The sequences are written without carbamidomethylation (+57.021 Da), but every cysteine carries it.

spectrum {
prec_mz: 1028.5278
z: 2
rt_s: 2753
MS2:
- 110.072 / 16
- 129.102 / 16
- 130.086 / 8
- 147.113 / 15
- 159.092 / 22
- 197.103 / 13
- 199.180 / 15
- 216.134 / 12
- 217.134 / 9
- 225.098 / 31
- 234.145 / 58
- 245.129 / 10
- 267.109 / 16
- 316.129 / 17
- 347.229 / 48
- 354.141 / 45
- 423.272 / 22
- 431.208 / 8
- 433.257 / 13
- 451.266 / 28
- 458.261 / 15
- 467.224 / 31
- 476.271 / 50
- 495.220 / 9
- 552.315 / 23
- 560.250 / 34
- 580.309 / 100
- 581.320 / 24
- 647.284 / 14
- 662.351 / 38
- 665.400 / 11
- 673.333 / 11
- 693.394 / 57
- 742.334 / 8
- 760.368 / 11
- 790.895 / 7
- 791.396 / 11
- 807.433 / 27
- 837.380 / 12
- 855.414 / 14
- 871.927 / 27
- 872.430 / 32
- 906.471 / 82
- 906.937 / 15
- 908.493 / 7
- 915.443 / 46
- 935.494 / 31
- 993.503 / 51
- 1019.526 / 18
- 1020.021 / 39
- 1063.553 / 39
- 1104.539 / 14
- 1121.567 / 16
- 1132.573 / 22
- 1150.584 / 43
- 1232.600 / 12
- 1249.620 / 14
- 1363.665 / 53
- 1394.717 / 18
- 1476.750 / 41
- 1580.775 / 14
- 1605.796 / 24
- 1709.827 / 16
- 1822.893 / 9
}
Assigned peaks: 147.113 y1 +K | 234.145 y2 +S | 347.229 y3 +I | 476.271 y4 +E | 662.351 y5 +W | 906.471 y7 +PF | 993.503 y8 +S | 1121.567 y9 +Q | 1249.620 y10 +Q | 1363.665 y11 +N | 1476.750 y12 +I | 1605.796 y13 +E | 871.927 y14 2+ +H | 915.443 y15 2+ +S | 451.266 b4 | 580.309 b5 +E | 693.394 b6 +I | 807.433 b7 +N | 935.494 b8 +Q | 1063.553 b9 +Q | 1150.584 b10 +S | 1394.717 b12 +PF | 1580.775 b13 +W | 790.895 b13 2+ | 1709.827 b14 +E | 855.414 b14 2+ | 129.102 y1-H2O | 130.086 y1-NH3 | 216.134 y2-H2O | 458.261 y4-H2O | 1104.539 y9-NH3 | 1232.600 y10-NH3 | 673.333 y11-H2O 2+ | 906.937 y15-NH3 2+ | 433.257 b4-H2O | 1132.573 b10-H2O | 199.180 a2 | 423.272 a4 | 552.315 a5 | 665.400 a6 | 1019.526 parent-H2O 2+ | 1020.021 parent-NH3 2+ | 197.103 internal SH-CO | 217.134 internal PF-CO | 225.098 internal SH | 245.129 internal PF | 267.109 internal HE | 316.129 internal WE | 354.141 internal SHE | 431.208 internal PFW | 467.224 internal ISHE | 560.250 internal PFWE | 760.368 internal PFWEIS | 110.072 immonium H | 159.092 immonium W | 791.396 b13 2+ isotope | 872.430 y14 2+ isotope
Likeliest peptide: IISHEINQQSPFWEISK
Chance of being right: 0.99
Not ruled out: n/a
Molecular formula: C94H142N24O28 | Error: -0.7 ppm | Protein match: G protein-activated inward rectifier potassium channel 2 (KCNJ6, P48051) | Protein positions: 278-294 | Organism: Homo sapiens | Residues the ladder does not order: P11-F12

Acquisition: The sample under study is from Homo sapiens. Note that fragmentation was by HCD.